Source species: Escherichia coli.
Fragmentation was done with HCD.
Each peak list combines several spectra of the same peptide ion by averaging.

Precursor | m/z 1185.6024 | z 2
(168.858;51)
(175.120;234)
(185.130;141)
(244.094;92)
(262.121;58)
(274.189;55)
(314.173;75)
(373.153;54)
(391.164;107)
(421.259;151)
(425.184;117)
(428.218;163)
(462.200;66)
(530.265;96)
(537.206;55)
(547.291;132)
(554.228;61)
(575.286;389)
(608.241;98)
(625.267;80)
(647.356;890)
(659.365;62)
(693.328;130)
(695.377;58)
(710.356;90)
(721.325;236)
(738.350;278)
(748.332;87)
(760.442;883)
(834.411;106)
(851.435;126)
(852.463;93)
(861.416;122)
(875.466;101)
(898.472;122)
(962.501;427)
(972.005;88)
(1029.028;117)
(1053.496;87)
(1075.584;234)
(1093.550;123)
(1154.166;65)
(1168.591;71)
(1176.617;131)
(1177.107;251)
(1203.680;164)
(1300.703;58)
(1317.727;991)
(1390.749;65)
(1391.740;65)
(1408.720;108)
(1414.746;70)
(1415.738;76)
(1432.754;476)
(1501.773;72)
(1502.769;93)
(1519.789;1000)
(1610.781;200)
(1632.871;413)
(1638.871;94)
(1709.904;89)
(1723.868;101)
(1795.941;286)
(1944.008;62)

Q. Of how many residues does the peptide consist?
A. Length: 20 residues.

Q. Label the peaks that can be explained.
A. 175.120 y1, 274.189 y2, 421.259 y3, 647.356 y5, 760.442 y6, 875.466 y7, 962.501 y8, 1075.584 y9, 1203.680 y10, 1317.727 y11, 659.365 y11++, 1432.754 y12, 1519.789 y13, 1632.871 y14, 1795.941 y15, 898.472 y15++, 972.005 y16++, 1029.028 y17++, 1093.550 y18++, 185.130 b2, 314.173 b3, 428.218 b4, 575.286 b5, 738.350 b6, 851.435 b7, 1053.496 b9, 1408.720 b12, 1610.781 b14, 1723.868 b15, 1300.703 y11-NH3, 1414.746 y12-H2O, 1415.738 y12-NH3, 1501.773 y13-H2O, 1502.769 y13-NH3, 721.325 b6-NH3, 834.411 b7-NH3, 547.291 a5, 710.356 a6, 1177.107 p-NH3++, 244.094 internal EN, 262.121 internal NF, 373.153 internal ENF-H2O, 391.164 internal ENF, 425.184 internal NFY, 554.228 internal ENFY

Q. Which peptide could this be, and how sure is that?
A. AIENFYISN[Deamidated]NKISDIPEFVR (prob. 99%)

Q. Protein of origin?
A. Aspartate ammonia-lyase (aspA, P0AC38), residues 30 to 49.

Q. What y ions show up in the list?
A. y1, y2, y3, y5, y6, y7, y8, y9, y10, y11, y12, y13, y14, y15, y16, y17 and y18.

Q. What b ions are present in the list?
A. b2, b3, b4, b5, b6, b7, b9, b12, b14 and b15.

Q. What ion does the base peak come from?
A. The identity of the m/z 1519.789 peak is y13: the last 13 residues (SNNKISDIPEFVR), charge 1+.